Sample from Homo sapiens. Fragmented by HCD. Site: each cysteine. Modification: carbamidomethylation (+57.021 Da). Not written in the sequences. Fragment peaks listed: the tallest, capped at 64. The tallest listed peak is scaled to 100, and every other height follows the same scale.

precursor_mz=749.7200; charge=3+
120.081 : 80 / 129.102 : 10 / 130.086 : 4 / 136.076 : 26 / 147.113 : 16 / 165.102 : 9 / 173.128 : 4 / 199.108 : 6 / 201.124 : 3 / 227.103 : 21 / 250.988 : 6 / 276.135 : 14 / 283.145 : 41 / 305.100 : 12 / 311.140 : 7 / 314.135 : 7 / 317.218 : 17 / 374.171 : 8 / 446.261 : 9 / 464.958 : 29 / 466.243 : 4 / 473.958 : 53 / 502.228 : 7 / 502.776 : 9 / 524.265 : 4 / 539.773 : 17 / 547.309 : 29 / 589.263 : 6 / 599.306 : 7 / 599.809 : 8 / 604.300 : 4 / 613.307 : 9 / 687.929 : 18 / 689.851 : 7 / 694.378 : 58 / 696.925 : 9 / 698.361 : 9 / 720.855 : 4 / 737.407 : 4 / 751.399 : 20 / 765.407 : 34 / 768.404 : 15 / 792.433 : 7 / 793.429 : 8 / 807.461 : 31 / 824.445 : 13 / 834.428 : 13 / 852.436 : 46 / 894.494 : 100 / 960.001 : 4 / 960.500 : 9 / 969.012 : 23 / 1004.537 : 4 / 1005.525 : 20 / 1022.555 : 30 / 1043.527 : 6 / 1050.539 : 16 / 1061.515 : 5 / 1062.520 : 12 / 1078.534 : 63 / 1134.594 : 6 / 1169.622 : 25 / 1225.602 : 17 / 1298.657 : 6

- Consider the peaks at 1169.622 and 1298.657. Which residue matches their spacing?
  The gap equals 129.035 and corresponds to glutamate (E), which has a residue mass of 129.043.

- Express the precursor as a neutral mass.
  Applying (m/z − 1.00728) × 3 yields 2246.138 Da.

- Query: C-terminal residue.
  Lysine, written K.

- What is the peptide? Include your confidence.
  {"FTM[Oxidation]KLQSPEFQSLFTEGLK": "high"}

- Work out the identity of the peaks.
  120.08 (imm. F) | 129.10 (y1-H2O+) | 130.09 (y1-NH3+) | 147.11 (y1+) | 173.13 (internal-SL-CO) | 199.11 (internal-PE-CO) | 201.12 (internal-SL) | 227.10 (internal-PE) | 276.14 (internal-FQ) | 314.14 (internal-SPE) | 317.22 (y3+) | 374.17 (internal-PEF) | 446.26 (y4+) | 466.24 (b8-H2O++) | 502.23 (internal-PEFQ) | 502.78 (y9-H2O++) | 539.77 (b9++) | 547.31 (y5+) | 589.26 (internal-PEFQS) | 604.30 (b10-H2O++) | 613.31 (b10++) | 689.85 (y12-NH3++) | 694.38 (y6+) | 698.36 (y12++) | 720.86 (b12++) | 737.41 (a6+) | 765.41 (b6+) | 807.46 (y7+) | 834.43 (b7-H2O+) | 852.44 (b7+) | 894.49 (y8+) | 1004.54 (y9-H2O+) | 1005.53 (y9-NH3+) | 1022.56 (y9+) | 1050.54 (y18++) | 1061.52 (b9-NH3+) | 1078.53 (b9+) | 1169.62 (y10+) | 1225.60 (b10+) | 1298.66 (y11+)